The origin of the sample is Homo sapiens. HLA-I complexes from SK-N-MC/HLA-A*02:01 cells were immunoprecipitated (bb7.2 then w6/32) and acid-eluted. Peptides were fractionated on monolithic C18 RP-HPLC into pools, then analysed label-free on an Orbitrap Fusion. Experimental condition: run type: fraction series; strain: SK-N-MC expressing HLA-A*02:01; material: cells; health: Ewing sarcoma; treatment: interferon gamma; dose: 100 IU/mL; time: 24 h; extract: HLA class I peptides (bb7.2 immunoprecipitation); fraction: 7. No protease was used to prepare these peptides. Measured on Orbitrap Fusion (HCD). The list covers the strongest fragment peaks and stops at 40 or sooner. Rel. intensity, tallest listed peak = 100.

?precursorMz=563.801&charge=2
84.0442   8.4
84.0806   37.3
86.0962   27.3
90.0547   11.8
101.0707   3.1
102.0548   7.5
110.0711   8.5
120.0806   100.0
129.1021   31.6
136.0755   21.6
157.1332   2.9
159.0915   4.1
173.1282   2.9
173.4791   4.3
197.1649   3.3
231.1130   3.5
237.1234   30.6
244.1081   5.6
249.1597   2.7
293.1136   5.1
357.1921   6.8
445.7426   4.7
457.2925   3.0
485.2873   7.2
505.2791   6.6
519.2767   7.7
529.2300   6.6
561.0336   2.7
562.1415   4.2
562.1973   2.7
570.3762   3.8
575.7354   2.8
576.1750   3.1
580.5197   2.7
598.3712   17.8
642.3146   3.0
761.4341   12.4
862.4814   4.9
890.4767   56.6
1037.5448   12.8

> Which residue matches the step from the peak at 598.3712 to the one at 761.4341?
The spacing comes out at 163.0629. That corresponds to tyrosine (Y), residue mass 163.0633.

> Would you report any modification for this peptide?
No modification to report.

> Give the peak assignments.
y1 +A = 90.0547, y2 +F = 237.1234, y4 +YE = 529.2300, y5 +I = 642.3146, b4 = 485.2873, b5 +I = 598.3712, b6 +Y = 761.4341, b7 +E = 890.4767, b7++ = 445.7426, b8 +F = 1037.5448, b8++ = 519.2767, a4 = 457.2925, a5 = 570.3762, a7 = 862.4814, int GW = 244.1081, int YE = 293.1136, int LGW = 357.1921, imm. E-H2O = 84.0442, imm. K-NH3 = 84.0806, imm. L/I = 86.0962, imm. E = 102.0548, imm. F = 120.0806, imm. Y = 136.0755, imm. W = 159.0915

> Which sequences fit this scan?
KLGWIYEFA (prob. 99%)

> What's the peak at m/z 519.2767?
The peak at m/z 519.2767 is assigned to b8++, which represents the first 8 residues (KLGWIYEF), charge 2+.

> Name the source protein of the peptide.
Protein yippee-like 5 (YPEL5, P62699), residues 79 to 87.

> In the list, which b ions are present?
b4, b5, b6, b7 and b8.

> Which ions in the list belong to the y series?
y1, y2, y4 and y5.